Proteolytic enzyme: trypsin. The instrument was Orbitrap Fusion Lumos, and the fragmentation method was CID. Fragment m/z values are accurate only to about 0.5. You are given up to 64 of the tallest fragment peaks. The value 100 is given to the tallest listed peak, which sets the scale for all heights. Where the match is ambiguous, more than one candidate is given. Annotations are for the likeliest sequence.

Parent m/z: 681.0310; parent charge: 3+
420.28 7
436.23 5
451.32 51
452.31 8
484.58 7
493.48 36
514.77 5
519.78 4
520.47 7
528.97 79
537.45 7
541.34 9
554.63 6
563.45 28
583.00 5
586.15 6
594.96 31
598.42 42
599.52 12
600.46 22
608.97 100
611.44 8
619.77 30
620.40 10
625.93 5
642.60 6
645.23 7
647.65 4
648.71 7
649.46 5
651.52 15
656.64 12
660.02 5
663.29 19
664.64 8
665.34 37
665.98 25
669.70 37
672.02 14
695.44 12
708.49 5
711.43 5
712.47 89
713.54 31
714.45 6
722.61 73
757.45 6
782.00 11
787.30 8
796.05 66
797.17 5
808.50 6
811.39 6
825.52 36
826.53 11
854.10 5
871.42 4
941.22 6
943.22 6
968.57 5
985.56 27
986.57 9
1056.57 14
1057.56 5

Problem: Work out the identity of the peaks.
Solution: b5^2 = 436.23; y1 = 451.32; y1 13C = 452.31; b6^2 or y5^2 = 493.48; y6^2 or b7^2 = 528.97; b2 = 541.34; y2 = 598.42; y2 13C = 599.52; a3 or b8-NH3^2 = 600.46; b8^2 = 608.97; b9^2 = 665.34; y3-NH3 = 695.44; y3 = 712.47; y3 13C = 713.54; b10^2 = 722.61; b4 = 757.45; b11^2 = 796.05; y4-NH3 = 808.50; y4 = 825.52; y4 13C = 826.53; b5 = 871.42; y5 or b6 = 985.56; y6 or b7 = 1056.57

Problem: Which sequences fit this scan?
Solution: [+304.2071]-VHSENNAC[+57.0215]INFK[+304.2071]
P(correct): 0.99

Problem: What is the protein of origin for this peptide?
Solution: Cyclin-dependent kinase 14 (Cdk14, A0A8I6A7V5), residues 101 to 112.

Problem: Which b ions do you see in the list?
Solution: b2, b4, b5, b8, b9, b10 and b11.

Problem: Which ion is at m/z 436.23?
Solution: The signal at m/z 436.23 is annotated b5^2: the first 5 residues (VHSEN), charge 2+.

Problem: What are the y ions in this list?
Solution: y1, y2, y3 and y4.